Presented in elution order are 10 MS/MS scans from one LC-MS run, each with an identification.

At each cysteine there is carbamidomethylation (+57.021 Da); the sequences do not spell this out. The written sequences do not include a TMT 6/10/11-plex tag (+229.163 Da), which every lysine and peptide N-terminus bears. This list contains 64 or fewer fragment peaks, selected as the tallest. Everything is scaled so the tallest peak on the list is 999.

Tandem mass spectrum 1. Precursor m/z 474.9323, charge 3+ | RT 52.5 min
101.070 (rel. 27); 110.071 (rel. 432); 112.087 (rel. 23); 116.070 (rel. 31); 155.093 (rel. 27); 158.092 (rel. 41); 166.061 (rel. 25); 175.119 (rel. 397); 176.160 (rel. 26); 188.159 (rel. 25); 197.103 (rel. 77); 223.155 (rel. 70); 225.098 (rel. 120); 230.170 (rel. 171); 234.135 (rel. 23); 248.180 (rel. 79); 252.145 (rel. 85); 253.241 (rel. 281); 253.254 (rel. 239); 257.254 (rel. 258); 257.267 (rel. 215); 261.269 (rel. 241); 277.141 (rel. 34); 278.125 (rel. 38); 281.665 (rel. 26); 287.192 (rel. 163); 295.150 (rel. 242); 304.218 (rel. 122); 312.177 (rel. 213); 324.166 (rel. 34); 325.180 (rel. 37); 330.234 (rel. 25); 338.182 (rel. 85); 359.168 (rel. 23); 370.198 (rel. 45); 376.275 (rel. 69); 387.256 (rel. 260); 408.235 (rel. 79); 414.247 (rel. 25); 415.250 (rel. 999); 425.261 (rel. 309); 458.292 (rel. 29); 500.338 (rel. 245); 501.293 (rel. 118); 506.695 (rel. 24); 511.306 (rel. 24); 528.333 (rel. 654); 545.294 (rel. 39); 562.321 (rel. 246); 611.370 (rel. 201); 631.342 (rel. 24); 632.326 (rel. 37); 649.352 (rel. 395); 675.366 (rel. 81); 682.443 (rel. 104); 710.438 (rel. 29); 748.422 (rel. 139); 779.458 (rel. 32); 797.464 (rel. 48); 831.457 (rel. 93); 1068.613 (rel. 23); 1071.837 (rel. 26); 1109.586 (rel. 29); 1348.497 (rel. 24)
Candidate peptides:
1. GQLM[+15.9949]VSHLHR	90%
PTMs: oxidation on M4
Observed mass: 1421.775 Da
Peak identities: b2 415.25 | b3 528.33 | imm. H 110.07 | y1 175.12 | y5 649.35 | y3 425.26 | a2 387.26 | y4 562.32 | a3 500.34 | y2-17 295.15 | y2 312.18 | b4-64 611.37 | tag ion 230.17 | b1 287.19 | y6 748.42 | int. SH 225.10 | y7-64 831.46 | int. SHL 338.18 | b4 675.37 | y3-17 408.24 | int. SH-28 197.10 | y1-17 158.09 | y4-17 545.29 | y5-17 632.33 | y5(2+) 325.18 | int. VSH 324.17 | b5-64 710.44 | imm. Q 101.07 | y4(2+) 281.67 | y5-18 631.34 | b3-17 511.31 | imm. R-17 112.09

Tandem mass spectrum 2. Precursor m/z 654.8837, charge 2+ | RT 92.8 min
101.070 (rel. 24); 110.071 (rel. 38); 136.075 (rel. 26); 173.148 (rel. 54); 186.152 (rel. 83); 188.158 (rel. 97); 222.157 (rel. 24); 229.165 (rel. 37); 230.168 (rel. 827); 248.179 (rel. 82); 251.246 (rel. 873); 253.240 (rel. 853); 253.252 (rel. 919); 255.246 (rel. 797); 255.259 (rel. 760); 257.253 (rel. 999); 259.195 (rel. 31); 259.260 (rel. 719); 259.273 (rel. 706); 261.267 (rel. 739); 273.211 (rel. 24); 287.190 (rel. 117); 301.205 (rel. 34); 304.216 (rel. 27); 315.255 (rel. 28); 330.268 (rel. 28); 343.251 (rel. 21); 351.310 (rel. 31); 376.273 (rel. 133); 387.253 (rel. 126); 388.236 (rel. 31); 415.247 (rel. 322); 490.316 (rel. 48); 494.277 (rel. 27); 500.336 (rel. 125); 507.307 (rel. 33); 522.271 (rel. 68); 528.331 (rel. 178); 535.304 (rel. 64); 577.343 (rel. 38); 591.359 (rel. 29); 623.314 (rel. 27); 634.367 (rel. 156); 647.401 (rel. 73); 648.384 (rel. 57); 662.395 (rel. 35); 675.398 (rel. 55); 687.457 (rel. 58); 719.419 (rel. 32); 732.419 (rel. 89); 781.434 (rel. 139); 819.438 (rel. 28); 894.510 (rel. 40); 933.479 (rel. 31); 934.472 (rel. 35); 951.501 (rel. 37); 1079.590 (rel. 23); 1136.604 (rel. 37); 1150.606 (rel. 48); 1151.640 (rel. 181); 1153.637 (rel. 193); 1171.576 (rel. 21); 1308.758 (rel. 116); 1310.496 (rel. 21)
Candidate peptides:
1. GQLFGSNK	90%
PTMs: only the fixed ones
Observed mass: 1307.753 Da
Peak identities: tag ion 230.17 | b2 415.25 | b3 528.33 | y4 634.37 | y5 781.43 | y1 376.27 | a2 387.25 | a3 500.34 | b1 287.19 | parent 1308.76 | b5 732.42 | a4 647.40 | b4 675.40 | y2 490.32 | y6 894.51 | y3 577.34 | a1 259.20 | imm. Q 101.07

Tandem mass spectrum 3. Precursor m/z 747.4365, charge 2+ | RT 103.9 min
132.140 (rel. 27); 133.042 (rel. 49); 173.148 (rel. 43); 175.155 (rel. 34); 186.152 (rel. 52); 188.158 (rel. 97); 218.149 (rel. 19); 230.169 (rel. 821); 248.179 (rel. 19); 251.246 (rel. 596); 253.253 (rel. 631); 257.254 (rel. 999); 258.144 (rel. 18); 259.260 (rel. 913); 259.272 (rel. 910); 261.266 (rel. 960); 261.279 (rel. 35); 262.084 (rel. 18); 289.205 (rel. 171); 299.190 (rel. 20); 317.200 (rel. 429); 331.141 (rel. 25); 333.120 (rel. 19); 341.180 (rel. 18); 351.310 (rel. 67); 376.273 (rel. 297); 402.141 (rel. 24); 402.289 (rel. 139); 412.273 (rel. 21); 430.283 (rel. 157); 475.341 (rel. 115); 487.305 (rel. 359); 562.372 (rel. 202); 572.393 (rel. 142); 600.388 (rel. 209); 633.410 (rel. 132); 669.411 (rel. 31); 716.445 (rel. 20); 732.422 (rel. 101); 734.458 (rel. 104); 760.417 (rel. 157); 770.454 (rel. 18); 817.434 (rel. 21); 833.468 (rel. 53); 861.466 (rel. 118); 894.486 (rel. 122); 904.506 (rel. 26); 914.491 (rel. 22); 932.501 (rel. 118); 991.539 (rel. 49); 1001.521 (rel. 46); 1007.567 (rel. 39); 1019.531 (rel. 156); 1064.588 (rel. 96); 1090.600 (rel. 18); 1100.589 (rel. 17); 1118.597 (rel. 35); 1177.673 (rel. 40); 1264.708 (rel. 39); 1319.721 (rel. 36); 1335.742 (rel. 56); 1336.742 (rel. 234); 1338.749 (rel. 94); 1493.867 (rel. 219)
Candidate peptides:
1. SLGLCTASVK	99%
PTMs: only the fixed ones
Observed mass: 1492.858 Da
Peak identities: tag ion 230.17 | b1 317.20 | b3 487.31 | y1 376.27 | parent 1493.87 | b4 600.39 | y3 562.37 | a1 289.21 | b2 430.28 | b5 760.42 | b8 1019.53 | a4 572.39 | a2 402.29 | y4 633.41 | y6 894.49 | b6 861.47 | b7 932.50 | y2 475.34 | y5 734.46 | a5 732.42 | y8 1064.59 | a6 833.47 | imm. C(cam) 133.04 | a8 991.54 | b8-18 1001.52 | y9 1177.67 | y7 1007.57 | b9 1118.60 | a7 904.51 | int. GLC 331.14 | b7-18 914.49 | b2-18 412.27 | y5-18 716.45 | int. CTA 333.12 | int. ASV 258.14 | a9 1090.60 | b9-18 1100.59

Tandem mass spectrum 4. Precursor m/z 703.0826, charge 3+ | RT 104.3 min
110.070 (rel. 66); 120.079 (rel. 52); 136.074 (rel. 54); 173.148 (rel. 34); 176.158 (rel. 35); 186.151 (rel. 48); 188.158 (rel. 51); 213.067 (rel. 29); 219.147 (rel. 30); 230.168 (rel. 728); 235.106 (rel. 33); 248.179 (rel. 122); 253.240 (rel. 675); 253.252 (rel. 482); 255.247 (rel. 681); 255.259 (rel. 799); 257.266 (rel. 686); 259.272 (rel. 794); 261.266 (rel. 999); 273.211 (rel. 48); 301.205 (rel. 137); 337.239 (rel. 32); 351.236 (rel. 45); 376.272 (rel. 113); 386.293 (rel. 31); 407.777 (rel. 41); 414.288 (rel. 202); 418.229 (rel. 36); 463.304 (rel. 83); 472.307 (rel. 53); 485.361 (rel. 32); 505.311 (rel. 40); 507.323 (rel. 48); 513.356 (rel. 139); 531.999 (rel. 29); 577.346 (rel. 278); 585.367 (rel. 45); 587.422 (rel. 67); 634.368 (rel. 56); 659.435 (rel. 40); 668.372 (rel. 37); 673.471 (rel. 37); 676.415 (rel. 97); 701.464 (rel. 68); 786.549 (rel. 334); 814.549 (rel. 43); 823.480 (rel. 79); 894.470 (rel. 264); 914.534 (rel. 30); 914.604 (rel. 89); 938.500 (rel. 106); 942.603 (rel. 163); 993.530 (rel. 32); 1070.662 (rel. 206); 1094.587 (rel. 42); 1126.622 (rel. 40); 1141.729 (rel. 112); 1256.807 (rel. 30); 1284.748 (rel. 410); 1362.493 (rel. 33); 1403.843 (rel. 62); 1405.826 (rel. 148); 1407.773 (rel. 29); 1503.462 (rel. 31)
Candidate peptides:
1. KNIQAGVDFVNKS	99%
PTMs: only the fixed ones
Observed mass: 2106.226 Da
Peak identities: tag ion 230.17 | b8 1284.75 | a3 786.55 | y3 577.35 | b6 1070.66 | b4 942.60 | y6 938.50 | y4 676.42 | a4 914.60 | y2 463.30 | y5 823.48 | b2 701.46 | b1 587.42 | b8-17(2+) 634.37 | imm. F 120.08 | b5(2+) 507.32 | b7(2+) 585.37 | b2(2+) 351.24 | b3 814.55 | y8 1094.59 | b3(2+) 407.78 | a2 673.47

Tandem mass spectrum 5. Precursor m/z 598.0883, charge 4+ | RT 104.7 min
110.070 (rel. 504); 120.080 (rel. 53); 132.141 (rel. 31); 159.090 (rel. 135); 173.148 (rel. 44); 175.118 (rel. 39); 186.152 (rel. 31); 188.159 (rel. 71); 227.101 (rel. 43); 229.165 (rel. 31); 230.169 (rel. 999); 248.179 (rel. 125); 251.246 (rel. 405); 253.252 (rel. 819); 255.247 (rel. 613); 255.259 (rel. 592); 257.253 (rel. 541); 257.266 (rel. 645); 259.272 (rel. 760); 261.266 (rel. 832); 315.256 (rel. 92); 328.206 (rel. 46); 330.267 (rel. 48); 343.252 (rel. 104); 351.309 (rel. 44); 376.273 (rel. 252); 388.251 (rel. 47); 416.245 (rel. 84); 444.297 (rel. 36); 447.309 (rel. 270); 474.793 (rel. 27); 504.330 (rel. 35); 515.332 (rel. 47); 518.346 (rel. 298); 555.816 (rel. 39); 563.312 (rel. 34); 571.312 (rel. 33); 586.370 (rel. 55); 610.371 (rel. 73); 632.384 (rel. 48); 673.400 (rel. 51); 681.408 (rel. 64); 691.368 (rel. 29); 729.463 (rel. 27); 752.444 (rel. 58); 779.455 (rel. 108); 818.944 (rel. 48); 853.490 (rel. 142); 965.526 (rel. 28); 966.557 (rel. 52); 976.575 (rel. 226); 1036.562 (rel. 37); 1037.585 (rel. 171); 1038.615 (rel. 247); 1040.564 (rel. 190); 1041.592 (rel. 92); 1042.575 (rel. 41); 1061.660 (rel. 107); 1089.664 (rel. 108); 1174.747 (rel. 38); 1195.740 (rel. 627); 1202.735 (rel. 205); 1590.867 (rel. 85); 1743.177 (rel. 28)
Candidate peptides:
1. YKPEIIWSDGSHAAK	99%
PTMs: only the fixed ones
Observed mass: 2388.324 Da
Peak identities: tag ion 230.17 | imm. H 110.07 | y3 518.35 | y2 447.31 | y1 376.27 | b4 976.58 | b6 1202.74 | imm. W 159.09 | b5 1089.66 | a5 1061.66 | b9 1590.87 | y4(2+) 328.21 | a6 1174.75

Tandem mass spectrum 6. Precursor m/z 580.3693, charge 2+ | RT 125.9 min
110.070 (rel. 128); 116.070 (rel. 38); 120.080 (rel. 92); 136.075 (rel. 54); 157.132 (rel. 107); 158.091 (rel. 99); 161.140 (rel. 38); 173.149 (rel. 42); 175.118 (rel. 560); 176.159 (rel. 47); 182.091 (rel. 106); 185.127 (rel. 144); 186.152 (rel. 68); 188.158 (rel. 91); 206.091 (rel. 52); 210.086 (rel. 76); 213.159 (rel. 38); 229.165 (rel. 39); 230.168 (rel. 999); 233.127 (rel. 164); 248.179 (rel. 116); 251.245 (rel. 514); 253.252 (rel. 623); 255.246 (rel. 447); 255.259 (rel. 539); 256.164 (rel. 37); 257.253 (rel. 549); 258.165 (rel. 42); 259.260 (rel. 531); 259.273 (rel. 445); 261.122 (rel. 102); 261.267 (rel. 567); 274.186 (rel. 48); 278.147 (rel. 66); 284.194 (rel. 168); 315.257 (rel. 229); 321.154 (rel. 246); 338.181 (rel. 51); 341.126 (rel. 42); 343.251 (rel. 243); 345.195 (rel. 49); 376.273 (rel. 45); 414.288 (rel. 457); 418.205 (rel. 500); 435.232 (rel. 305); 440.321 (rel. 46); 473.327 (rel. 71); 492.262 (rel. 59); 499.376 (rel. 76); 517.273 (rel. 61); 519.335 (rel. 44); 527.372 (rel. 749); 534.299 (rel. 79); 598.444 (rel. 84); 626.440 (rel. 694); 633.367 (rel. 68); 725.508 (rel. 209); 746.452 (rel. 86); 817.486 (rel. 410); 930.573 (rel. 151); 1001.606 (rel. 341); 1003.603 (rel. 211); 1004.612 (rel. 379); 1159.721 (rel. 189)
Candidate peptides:
1. IAIVVPYR	99%
PTMs: only the fixed ones
Observed mass: 1158.724 Da
Peak identities: tag ion 230.17 | b3 527.37 | b4 626.44 | y1 175.12 | y3-17 418.21 | b2 414.29 | y7 817.49 | y3 435.23 | y2-17 321.15 | b1 343.25 | a1 315.26 | b5 725.51 | int. AIV 284.19 | y1-17 158.09 | y6 746.45 | a4 598.44 | y4 534.30 | a3 499.38 | y5 633.37 | y4-17 517.27 | imm. Y 136.08 | y2 338.18

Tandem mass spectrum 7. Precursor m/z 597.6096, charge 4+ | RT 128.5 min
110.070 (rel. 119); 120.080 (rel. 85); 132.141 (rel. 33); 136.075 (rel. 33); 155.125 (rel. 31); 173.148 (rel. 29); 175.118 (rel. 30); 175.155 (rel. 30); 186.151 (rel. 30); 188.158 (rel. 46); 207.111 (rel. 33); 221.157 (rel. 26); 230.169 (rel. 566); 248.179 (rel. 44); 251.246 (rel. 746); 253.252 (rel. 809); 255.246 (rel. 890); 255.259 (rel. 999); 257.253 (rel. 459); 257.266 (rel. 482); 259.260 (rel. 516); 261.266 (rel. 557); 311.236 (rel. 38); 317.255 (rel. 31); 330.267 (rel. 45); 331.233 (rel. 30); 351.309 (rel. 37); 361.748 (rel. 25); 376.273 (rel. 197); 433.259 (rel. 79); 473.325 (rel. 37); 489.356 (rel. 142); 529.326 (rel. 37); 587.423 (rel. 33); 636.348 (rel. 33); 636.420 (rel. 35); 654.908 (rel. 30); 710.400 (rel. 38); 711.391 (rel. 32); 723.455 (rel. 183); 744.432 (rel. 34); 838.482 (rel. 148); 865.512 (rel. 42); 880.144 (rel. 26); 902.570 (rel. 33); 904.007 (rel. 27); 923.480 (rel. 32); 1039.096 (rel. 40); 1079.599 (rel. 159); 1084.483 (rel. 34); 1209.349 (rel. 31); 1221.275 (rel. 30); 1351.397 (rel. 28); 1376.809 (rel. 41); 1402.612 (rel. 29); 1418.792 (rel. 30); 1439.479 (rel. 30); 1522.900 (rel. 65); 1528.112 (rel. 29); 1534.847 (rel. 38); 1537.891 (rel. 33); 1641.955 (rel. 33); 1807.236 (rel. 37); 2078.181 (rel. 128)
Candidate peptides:
1. KYDVDKIDSFLK	90%
PTMs: only the fixed ones
Observed mass: 2386.409 Da
Peak identities: tag ion 230.17 | y1 376.27 | y4 723.46 | b5 1079.60 | y5 838.48 | y2 489.36 | imm. F 120.08 | b3(2+) 433.26 | y9 1522.90 | b3 865.51 | y3 636.42 | b1 587.42 | imm. Y 136.08 | y7(2+) 654.91

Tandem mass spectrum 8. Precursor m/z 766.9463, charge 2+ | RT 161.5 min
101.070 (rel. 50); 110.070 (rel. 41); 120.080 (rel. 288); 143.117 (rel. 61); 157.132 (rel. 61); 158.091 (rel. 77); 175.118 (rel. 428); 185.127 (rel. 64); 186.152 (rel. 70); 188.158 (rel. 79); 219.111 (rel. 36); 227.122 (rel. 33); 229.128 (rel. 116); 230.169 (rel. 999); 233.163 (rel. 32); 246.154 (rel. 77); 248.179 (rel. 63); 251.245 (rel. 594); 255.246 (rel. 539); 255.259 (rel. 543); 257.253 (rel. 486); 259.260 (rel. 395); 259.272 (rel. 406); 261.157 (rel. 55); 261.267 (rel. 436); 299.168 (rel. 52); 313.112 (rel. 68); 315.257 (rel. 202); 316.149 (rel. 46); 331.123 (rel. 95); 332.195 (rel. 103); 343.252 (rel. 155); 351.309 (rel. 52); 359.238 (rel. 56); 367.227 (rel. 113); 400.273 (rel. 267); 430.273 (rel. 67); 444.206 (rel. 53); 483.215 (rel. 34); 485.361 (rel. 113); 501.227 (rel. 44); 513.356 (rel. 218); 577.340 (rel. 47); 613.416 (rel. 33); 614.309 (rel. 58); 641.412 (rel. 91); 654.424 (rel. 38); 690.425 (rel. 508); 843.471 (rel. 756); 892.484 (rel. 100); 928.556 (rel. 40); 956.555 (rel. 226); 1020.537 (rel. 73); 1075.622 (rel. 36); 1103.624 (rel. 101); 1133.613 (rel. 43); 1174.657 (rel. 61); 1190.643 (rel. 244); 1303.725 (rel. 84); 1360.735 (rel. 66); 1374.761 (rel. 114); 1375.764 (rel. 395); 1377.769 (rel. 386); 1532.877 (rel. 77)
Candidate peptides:
1. LGIQSDLFALAR	99%
PTMs: only the fixed ones
Observed mass: 1531.878 Da
Peak identities: tag ion 230.17 | b6 843.47 | y6 690.43 | y1 175.12 | imm. F 120.08 | b2 400.27 | y11 1190.64 | b7 956.56 | b3 513.36 | a1 315.26 | b1 343.25 | y2-17 229.13 | a3 485.36 | int. LFA 332.20 | b8 1103.62 | y8 892.48 | int. QSD 331.12 | b4 641.41 | y1-17 158.09 | y2 246.15 | y9 1020.54 | int. QSD-18 313.11 | y4 430.27 | b9 1174.66 | y3 359.24 | int. IQSD 444.21 | int. GIQ 299.17 | imm. Q 101.07 | y5 577.34 | int. SDL 316.15 | y10 1133.61 | a7 928.56 | a8 1075.62 | a4 613.42

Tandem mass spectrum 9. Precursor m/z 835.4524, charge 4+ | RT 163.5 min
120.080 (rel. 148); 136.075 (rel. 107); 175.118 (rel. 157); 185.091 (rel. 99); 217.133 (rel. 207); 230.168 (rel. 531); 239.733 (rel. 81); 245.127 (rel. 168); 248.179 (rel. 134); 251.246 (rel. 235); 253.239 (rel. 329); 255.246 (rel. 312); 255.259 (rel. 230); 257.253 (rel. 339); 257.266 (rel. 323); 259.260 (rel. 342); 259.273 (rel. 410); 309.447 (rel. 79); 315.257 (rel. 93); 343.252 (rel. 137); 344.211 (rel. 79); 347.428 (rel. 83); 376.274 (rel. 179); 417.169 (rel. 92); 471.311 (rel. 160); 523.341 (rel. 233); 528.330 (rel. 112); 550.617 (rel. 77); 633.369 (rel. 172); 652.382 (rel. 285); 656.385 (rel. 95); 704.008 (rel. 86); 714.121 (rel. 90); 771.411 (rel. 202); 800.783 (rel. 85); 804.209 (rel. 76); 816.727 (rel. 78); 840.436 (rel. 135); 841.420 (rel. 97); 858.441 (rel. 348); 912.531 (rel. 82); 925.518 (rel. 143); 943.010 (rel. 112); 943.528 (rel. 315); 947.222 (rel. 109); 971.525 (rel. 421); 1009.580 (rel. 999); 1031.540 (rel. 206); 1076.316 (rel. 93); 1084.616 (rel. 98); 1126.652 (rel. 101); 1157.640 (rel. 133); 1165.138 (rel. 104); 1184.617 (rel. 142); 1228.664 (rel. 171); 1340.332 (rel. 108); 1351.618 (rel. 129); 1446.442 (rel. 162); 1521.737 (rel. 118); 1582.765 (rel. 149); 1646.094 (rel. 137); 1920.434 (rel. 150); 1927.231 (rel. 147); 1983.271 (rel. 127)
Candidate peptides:
1. LQGQDSLLQQNPSLGFRPVPSVDMTLIR	90%
PTMs: only the fixed ones
Observed mass: 3337.780 Da
Peak identities: tag ion 230.17 | b7 971.53 | b6 858.44 | a7 943.53 | y9 1031.54 | b5 771.41 | y5 633.37 | b2 471.31 | y1 175.12 | imm. F 120.08 | y21(2+) 1184.62 | b1 343.25 | b6-18 840.44 | y17(2+) 943.01 | b3 528.33 | b8 1084.62 | b6-17 841.42 | b4 656.39 | a1 315.26

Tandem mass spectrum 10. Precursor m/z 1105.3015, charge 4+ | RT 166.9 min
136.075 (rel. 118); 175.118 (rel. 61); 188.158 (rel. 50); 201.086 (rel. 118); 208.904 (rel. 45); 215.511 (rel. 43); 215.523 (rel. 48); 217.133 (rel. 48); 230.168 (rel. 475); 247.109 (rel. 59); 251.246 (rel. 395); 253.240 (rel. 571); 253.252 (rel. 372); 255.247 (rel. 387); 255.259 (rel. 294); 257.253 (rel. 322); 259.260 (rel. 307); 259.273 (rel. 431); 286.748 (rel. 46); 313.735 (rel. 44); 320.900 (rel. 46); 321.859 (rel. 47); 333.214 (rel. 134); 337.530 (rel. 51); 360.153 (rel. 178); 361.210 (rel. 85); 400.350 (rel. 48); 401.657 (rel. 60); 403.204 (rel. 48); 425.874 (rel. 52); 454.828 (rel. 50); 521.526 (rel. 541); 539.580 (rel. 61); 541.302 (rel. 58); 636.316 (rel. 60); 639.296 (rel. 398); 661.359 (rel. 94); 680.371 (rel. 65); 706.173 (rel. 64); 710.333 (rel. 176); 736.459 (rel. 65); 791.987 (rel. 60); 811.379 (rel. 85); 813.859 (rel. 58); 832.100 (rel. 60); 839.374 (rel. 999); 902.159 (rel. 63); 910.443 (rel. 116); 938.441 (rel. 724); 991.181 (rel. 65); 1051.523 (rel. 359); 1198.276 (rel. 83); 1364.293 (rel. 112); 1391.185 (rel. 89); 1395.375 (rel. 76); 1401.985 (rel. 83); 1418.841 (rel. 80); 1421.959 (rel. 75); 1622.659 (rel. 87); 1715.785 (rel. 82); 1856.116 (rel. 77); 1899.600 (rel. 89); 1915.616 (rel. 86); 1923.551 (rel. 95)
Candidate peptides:
1. MYDAEVIPFDYQYGKYELGYTYTMKGQTVTR	90%
PTMs: only the fixed ones
Observed mass: 4417.177 Da
Peak identities: b5 839.37 | b6 938.44 | tag ion 230.17 | b3 639.30 | b7 1051.52 | int. PFD 360.15 | b4 710.33 | a1 333.21 | imm. Y 136.08 | a6 910.44 | y6 661.36 | b1 361.21 | a5 811.38 | y1 175.12

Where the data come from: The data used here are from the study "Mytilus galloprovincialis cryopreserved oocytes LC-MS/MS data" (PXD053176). The sample was taken from Mytilus galloprovincialis. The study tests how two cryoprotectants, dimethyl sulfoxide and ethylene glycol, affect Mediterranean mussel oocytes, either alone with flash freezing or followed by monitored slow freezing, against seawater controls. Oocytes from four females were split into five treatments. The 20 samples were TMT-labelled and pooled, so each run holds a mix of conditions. Recorded for this sample: material: oocytes; multiplexed conditions: seawater control, DMSO 1.5 M, ethylene glycol 1.5 M, each cryoprotectant with flash freezing or monitored slow freezing; fraction: 7. Digest: trypsin. Instrument: LTQ Orbitrap Elite.